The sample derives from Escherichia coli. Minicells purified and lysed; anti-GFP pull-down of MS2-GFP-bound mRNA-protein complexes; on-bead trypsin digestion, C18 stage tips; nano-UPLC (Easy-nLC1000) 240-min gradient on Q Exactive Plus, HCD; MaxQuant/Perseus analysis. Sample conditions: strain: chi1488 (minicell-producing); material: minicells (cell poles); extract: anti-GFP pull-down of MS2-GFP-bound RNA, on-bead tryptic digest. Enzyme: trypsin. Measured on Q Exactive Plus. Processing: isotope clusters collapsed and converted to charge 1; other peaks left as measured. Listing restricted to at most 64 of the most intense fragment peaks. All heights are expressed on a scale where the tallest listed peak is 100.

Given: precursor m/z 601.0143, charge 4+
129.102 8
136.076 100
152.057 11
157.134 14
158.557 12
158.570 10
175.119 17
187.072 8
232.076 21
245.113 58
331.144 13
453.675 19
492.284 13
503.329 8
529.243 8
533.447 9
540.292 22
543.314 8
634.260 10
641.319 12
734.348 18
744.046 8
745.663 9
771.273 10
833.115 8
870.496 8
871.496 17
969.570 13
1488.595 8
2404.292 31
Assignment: MDGHTDNYGEDSYNEGLSLKR
Est. probability: 0.90
Formula: C99H149N29O39S
Theoretical neutral mass: 2400.0288 Da
Error: -0.3 ppm
Intensity explained: 37%
Bonds covered: 6 of 20
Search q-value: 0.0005
Neutral mass: 2400.028 Da
Stretches of unproven order: M1-N7, G9-E10, D11-S12, Y13-L17, S18-K20
What each peak is:
- y1+, 175.119
- y4+, 503.329
- y9++, 540.292
- y11++, 641.319
- y13++, 734.348
- b7+, 771.273
- imm(Y), 136.076